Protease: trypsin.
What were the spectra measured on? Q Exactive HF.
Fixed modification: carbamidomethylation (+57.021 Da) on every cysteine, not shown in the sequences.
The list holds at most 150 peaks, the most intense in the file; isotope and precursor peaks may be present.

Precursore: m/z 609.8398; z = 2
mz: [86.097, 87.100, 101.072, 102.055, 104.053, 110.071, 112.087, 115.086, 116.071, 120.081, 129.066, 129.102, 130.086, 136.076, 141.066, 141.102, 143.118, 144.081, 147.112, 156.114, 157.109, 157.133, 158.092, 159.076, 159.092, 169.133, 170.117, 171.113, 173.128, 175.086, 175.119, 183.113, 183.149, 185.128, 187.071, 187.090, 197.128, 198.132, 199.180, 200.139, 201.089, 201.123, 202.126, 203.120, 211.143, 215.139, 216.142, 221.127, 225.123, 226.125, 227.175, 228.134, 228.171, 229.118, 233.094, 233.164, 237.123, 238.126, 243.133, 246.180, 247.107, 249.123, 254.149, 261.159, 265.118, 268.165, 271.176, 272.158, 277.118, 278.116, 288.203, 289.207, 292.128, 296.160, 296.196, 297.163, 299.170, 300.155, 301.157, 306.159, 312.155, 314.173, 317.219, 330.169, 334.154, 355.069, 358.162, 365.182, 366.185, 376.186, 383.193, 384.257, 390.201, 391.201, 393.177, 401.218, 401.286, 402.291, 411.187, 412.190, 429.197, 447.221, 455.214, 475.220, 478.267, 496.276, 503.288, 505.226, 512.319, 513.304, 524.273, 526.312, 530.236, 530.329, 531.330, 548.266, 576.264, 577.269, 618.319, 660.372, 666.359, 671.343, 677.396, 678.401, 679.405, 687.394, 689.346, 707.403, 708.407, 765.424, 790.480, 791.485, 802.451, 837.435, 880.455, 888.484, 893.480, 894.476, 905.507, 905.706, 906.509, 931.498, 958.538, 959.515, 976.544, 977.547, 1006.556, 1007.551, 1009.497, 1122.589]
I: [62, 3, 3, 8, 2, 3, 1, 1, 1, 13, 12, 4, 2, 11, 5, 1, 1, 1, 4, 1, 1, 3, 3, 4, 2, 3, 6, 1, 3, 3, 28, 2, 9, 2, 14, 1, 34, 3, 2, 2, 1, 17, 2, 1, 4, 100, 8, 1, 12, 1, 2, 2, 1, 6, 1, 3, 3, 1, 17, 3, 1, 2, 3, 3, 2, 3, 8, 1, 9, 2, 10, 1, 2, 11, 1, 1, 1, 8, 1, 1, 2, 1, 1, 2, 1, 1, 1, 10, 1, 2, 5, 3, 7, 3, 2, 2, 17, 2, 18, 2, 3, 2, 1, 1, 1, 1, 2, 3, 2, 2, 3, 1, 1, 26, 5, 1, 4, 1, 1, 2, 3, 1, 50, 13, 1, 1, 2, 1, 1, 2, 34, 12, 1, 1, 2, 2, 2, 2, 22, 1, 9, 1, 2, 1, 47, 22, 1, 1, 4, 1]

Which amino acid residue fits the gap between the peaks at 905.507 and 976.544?
Difference 71.037, in line with alanine (A) (residue mass 71.037).

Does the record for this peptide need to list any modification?
No, nothing to report.

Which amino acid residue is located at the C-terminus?
Arginine, R.

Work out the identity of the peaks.
175.119 (y1 +R), 288.203 (y2 +I), 401.286 (y3 +I), 530.329 (y4 +E), 677.396 (y5 +F), 790.480 (y6 +L), 905.507 (y7 +D), 976.544 (y8 +A), 243.133 (b2 +EI), 314.173 (b3 +A), 429.197 (b4 +D), 689.346 (b6 +LF), 157.109 (y1-H2O), 158.092 (y1-NH3), 271.176 (y2-NH3), 384.257 (y3-NH3), 512.319 (y4-H2O), 513.304 (y4-NH3), 660.372 (y5-NH3), 888.484 (y7-NH3), 958.538 (y8-H2O), 959.515 (y8-NH3), 225.123 (b2-H2O), 296.160 (b3-H2O), 411.187 (b4-H2O), 524.273 (b5-H2O), 671.343 (b6-H2O), 102.055 (a1), 215.139 (a2), 157.133 (internal-IA-CO), 159.076 (internal-AD-CO), 185.128 (internal-IA), 187.071 (internal-AD), 199.180 (internal-II-CO), 201.123 (internal-DL-CO), 227.175 (internal-II), 229.118 (internal-DL), 233.164 (internal-LF-CO), 249.123 (internal-FE-CO), 261.159 (internal-LF), 277.118 (internal-FE), 300.155 (internal-IAD), 376.186 (internal-DLF), 390.201 (internal-LFE), 447.221 (internal-ADLF), 503.288 (internal-LFEI), 505.226 (internal-DLFE), 86.097 (Imm-L/I), 112.087 (Imm-R-NH3), 120.081 (Imm-F), 87.100 (Imm-L/I isotope), 202.126 (internal-DL-CO isotope), 216.142 (a2 isotope), 226.125 (b2-H2O isotope), 289.207 (y2 isotope), 297.163 (b3-H2O isotope), 301.157 (internal-IAD isotope), 391.201 (internal-LFE isotope), 402.291 (y3 isotope), 412.190 (b4-H2O isotope), 531.330 (y4 isotope), 678.401 (y5 isotope), 679.405 (y5 2nd isotope), 791.485 (y6 isotope), 906.509 (y7 isotope), 977.547 (y8 isotope)

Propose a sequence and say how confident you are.
EIADLFEIIR
Estimated probability: 99%

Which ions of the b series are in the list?
b2, b3, b4 and b6.

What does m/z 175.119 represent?
At m/z 175.119 the ion is y1, which denotes the last residue (R), charge 1+.

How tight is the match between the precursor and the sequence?
Using the theoretical m/z of 609.8401, one obtains an error of -0.4 ppm.

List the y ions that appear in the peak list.
y1, y2, y3, y4, y5, y6, y7 and y8.